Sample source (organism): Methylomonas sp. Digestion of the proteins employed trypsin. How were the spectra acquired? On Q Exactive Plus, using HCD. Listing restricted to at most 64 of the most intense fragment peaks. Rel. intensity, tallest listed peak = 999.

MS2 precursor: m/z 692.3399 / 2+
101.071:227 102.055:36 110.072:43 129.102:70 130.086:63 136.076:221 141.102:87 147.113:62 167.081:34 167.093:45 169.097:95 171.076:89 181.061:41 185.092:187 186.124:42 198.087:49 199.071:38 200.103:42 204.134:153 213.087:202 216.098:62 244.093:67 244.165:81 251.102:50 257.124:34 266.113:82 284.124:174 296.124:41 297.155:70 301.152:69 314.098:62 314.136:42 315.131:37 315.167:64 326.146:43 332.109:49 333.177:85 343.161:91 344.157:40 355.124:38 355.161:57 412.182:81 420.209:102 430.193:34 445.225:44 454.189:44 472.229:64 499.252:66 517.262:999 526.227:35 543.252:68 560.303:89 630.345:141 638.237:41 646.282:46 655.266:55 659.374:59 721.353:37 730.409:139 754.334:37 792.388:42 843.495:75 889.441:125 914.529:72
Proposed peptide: DPAQNEVIPSE(cam)K
Chance of being right: 75%
Close rivals: other, 25%
Peaks accounted for: y1+ at 147.113; y2+ at 333.177; y3+ at 420.209; y4+ at 517.262; y5+ at 630.345; b2+ at 213.087; b3+ at 284.124; b4+ at 412.182; b5+ at 526.227; b6+ at 655.266; b7+ at 754.334; y1-H2O+ at 129.102; y1-NH3+ at 130.086; y2-H2O+ at 315.167; y4-H2O+ at 499.252; b3-H2O+ at 266.113; b6-NH3+ at 638.237; a2+ at 185.092; int PA-CO at 141.102; int PA at 169.097; int AQ at 200.103; int NE-CO at 216.098; int NE at 244.093; int PAQ at 297.155; int NEV at 343.161; imm Q at 101.071; imm E at 102.055